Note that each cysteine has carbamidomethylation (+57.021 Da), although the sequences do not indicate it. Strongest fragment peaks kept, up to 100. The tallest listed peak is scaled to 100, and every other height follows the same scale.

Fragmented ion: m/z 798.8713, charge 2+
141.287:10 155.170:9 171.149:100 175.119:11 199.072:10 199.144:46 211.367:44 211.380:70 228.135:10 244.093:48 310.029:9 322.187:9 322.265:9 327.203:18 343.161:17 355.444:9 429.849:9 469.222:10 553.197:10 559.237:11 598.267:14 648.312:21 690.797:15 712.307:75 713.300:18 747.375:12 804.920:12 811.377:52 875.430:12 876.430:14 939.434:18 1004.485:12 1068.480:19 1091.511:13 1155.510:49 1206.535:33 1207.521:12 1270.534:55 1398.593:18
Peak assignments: 175.119 is y1 +R, 322.187 is y2 +F, 469.222 is y3 +M[+15.9949], 598.267 is y4 +E, 712.307 is y5 +N, 811.377 is y6 +V, 939.434 is y7 +Q, 1068.480 is y8 +E, 1155.510 is y9 +S, 1270.534 is y10 +D, 1398.593 is y11 +Q, 199.144 is b2 +VV, 327.203 is b3 +Q, 648.312 is y5-CH4SO, 747.375 is y6-CH4SO, 1004.485 is y8-CH4SO, 1091.511 is y9-CH4SO, 1206.535 is y10-CH4SO, 690.797 is y11-H2O++, 171.149 is a2, 228.135 is int(VQ), 244.093 is int(QD), 343.161 is int(VQD)
Top hit: VVQDSEQVNEM[+15.9949]FR (almost certain, 99%)
Explained intensity: 72% | Cleavages seen: 11 of 12 | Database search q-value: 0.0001 | From protein: Sensory transduction histidine kinase (slr0073, Q55788) | Protein positions: 44-56 | Stretches of unproven order: none

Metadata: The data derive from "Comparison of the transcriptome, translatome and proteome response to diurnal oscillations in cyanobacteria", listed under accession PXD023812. The sample analysed here came from Synechocystis sp. PCC 6803 substr. GT-I. Protease used: trypsin. The instrument was Q Exactive HF, and the fragmentation method was HCD.